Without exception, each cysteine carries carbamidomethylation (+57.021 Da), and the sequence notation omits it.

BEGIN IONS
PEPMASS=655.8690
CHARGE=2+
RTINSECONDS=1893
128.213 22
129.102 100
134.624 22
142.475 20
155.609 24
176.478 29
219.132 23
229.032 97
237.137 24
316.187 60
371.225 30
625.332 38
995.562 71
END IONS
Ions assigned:
y2: 219.132
y3: 316.187
b3: 371.225
internal PKAEQA: 625.332
b9: 995.562
Possible sequences:
1. KLEPKAEQAPTV (fairly confident, 90%)
Explained intensity: 40%
Bonds covered: 3 of 11
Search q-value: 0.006
Taxon: Homo sapiens
Measured neutral mass: 1309.723 Da
Stretches of unproven order: K1-E3, P4-A9, T11-V12

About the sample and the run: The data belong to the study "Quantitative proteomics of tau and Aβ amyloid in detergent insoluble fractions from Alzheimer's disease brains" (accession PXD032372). Organism: Homo sapiens. Conditions of this sample: material: frontal cortex; clinical group: Alzheimer's disease. Digestion protease: Lys-N. The instrument in this experiment was Orbitrap Eclipse; ions were fragmented by HCD.